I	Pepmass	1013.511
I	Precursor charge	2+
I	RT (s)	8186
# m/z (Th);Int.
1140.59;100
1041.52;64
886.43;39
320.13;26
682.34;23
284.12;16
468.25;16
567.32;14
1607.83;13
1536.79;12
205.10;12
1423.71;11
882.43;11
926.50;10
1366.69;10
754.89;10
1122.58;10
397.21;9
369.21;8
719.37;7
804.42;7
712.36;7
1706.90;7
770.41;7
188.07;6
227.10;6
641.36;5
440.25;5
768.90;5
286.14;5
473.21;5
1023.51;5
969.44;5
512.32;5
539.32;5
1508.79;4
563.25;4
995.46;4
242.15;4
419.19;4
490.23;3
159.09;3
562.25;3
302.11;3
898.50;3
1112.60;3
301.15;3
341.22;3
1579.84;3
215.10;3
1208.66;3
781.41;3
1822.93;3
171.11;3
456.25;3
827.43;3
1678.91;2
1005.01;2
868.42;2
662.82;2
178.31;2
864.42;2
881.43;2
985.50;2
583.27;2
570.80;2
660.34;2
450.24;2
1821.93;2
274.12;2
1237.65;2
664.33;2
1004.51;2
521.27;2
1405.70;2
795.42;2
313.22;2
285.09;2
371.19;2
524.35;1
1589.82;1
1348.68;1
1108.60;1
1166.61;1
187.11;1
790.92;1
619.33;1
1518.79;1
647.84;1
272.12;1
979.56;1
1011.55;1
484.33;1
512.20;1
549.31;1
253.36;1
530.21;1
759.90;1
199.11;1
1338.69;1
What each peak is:
mz,ion
205.10,y1
320.13,y2
419.19,y3
490.23,y4
660.34,y6
886.43,y8
985.50,y9
512.32,b4
641.36,b5
770.41,b6
827.43,b7
926.50,b8
1041.52,b9
521.27,b9 2+
1140.59,b10
570.80,b10 2+
1237.65,b11
619.33,b11 2+
1366.69,b12
1423.71,b13
712.36,b13 2+
1536.79,b14
768.90,b14 2+
1607.83,b15
804.42,b15 2+
1706.90,b16
1821.93,b17
302.11,y2-H2O
868.42,y8-H2O
1023.51,b9-H2O
1122.58,b10-H2O
1348.68,b12-H2O
1405.70,b13-H2O
1518.79,b14-H2O
759.90,b14-H2O 2+
1589.82,b15-H2O
795.42,b15-H2O 2+
484.33,a4
898.50,a8
1112.60,a10
1338.69,a12
1508.79,a14
1579.84,a15
1678.91,a16
1004.51,parent-H2O 2+
171.11,internal GL
187.11,internal VD-CO
199.11,internal PE-CO
215.10,internal VD
227.10,internal PE
242.15,internal GLA
272.12,internal GVD
284.12,internal PEG
286.14,internal EGV
341.22,internal GLAV
371.19,internal GVDV
397.21,internal PEGL
468.25,internal PEGLA
567.32,internal PEGLAV
159.09,W immonium
1005.01,parent-H2O 2+ isotope
1822.93,b17 isotope
Putative IDs:
1. ERLIEEGVDVPEGLAVDW (confidence 0.99)
Mods: none; Elemental formula: C90H140N22O31; Calculated monoisotopic mass: 2025.0055 Da; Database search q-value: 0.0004; Taxon: Homo sapiens; Peptide ends: one end was not made by the enzyme

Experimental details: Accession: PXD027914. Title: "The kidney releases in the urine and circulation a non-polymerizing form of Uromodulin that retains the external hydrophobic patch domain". Sample species: Homo sapiens. Sample details: method: Orbitrap Fusion Lumos, chymotrypsin digest, EThcD. Digestion of the proteins employed chymotrypsin. Peptides were fragmented with HCD.